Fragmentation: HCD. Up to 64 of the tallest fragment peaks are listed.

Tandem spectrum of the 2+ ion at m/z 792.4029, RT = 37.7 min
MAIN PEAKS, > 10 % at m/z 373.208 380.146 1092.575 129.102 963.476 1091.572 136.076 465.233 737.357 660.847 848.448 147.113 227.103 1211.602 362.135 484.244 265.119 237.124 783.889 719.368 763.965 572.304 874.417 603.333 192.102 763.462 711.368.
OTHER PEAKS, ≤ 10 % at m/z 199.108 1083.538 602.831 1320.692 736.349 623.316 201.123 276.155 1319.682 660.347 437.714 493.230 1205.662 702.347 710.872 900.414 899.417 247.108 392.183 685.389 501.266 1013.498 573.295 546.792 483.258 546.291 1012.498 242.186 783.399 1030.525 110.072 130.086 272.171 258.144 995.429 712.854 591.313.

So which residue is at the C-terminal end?
K = lysine.

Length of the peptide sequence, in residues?
13 residues in total.

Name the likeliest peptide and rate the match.
YTDIKDYLAQPEK
Confidence: firm
Lower-ranked matches: none found

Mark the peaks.
y3 (373.208) | b3 (380.146) | y9 isotope (1092.575) | y1-H2O (129.102) | y8 (963.476) | y9 (1091.572) | Imm-Y (136.076) | a4 (465.233) | y7 (848.448) | y1 (147.113) | internal PE (227.103) | b10 (1211.602) | b3-H2O (362.135) | y4-NH3 (484.244) | b2 (265.119) | a2 (237.124) | prec-NH3++ (783.889) | y5 (572.304) | y10++ isotope (603.333) | y12++ isotope (711.368) | internal PE-CO (199.108) | b9 (1083.538) | y10++ (602.831) | y11 isotope (1320.692) | b6 (736.349) | y2 (276.155) | y11 (1319.682) | y11++ (660.347) | b4 (493.230) | y12++ (710.872) | b7 isotope (900.414) | b7 (899.417) | b2-H2O (247.108) | internal DYL (392.183) | y6 (685.389) | y4 (501.266) | y9++ isotope (546.792) | y4-H2O (483.258) | y9++ (546.291) | b8 (1012.498) | internal IK (242.186) | prec-H2O++ (783.399) | y1-NH3 (130.086) | y2-H2O (258.144)

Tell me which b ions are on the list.
b2, b3, b4, b6, b7, b8, b9 and b10.

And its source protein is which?
NAD-capped RNA hydrolase NUDT12 (NUDT12, Q9BQG2), residues 181 to 193.